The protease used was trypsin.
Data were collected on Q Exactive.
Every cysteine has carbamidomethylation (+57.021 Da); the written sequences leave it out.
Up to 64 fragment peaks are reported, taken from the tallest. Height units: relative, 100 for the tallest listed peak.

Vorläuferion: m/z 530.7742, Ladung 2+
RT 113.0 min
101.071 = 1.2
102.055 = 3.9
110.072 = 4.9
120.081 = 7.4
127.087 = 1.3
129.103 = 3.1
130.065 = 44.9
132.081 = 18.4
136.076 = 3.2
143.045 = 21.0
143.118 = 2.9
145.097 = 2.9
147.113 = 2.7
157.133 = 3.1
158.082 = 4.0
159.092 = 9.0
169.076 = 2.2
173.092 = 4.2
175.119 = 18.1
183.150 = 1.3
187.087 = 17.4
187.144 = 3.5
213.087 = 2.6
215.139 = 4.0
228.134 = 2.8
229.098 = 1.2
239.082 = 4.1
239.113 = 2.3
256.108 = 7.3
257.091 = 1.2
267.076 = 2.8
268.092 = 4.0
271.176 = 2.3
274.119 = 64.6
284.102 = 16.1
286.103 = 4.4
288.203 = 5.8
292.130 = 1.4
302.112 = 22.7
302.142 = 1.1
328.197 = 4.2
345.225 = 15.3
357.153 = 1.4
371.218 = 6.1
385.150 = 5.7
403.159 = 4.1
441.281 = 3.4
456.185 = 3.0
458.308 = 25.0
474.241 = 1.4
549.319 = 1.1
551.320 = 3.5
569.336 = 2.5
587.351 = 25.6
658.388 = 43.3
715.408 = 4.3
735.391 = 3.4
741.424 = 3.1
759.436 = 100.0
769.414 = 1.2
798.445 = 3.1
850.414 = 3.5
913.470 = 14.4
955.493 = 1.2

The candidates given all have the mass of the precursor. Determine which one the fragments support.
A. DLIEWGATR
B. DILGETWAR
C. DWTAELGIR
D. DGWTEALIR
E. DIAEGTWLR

C. Matching b and y ions: 1 for A, 1 for B, 9 for C, 2 for D and 2 for E.

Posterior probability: 99%
Fragment annotation: 759.436 = y7 | 274.119 = a2 | 658.388 = y6 | 587.351 = y5 | 458.308 = y4 | 302.112 = b2 | 175.119 = y1 | 284.102 = b2-H2O | 345.225 = y3 | 159.092 = imm. W | 371.218 = y7-H2O++ | 288.203 = y2 | 385.150 = b3-H2O | 173.092 = internal-TA | 328.197 = y3-NH3 | 403.159 = b3 | 102.055 = imm. E | 441.281 = y4-NH3 | 741.424 = y7-H2O | 456.185 = b4-H2O | 145.097 = internal-TA-CO | 569.336 = y5-H2O | 271.176 = y2-NH3